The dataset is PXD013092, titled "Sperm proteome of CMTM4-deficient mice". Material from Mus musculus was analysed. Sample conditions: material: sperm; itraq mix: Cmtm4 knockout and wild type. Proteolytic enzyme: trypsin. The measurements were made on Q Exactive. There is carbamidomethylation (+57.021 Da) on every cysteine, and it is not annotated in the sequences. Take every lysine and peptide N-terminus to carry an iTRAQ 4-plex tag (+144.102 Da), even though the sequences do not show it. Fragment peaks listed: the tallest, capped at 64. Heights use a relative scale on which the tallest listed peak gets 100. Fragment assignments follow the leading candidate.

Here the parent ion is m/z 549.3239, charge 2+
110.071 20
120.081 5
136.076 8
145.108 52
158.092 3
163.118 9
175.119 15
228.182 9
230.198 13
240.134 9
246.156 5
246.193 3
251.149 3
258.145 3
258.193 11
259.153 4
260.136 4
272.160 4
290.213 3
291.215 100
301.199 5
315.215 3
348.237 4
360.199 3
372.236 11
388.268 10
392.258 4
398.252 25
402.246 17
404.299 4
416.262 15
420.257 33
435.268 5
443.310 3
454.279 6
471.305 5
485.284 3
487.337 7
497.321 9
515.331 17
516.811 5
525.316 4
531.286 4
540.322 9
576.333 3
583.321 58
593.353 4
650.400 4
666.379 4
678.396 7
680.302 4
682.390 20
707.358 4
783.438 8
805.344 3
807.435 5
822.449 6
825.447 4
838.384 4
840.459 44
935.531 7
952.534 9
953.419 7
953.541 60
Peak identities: immonium Y = 136.076 | whole tag = 145.108 | a1 = 230.198 | internal-GTV-18 = 240.134 | internal-GTV = 258.145 | b1 = 258.193 | y1 = 291.215 | b2 = 315.215 | a3 = 388.268 | b3-18 = 398.252 | y2-18 = 402.246 | b3 = 416.262 | y2 = 420.257 | a4 = 487.337 | b4-18 = 497.321 | b4 = 515.331 | p-18^2 = 540.322 | y3 = 583.321 | a5 = 650.400 | b5 = 678.396 | y4 = 682.390 | y5 = 783.438 | b6 = 807.435 | y6-18 = 822.449 | y6 = 840.459
Proposed sequence: LGTVYEK (0.99)
Modified residues: only the fixed ones; Molecular formula: C45[13C]6H84N10[15N]2O14; Monoisotopic mass: 1096.6372 Da; Intensity explained: 65%; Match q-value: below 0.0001; Source protein: Heat shock 70 kDa protein 4L (Hspa4l, P48722); Residues: 635-641; Protein's organism: Mus musculus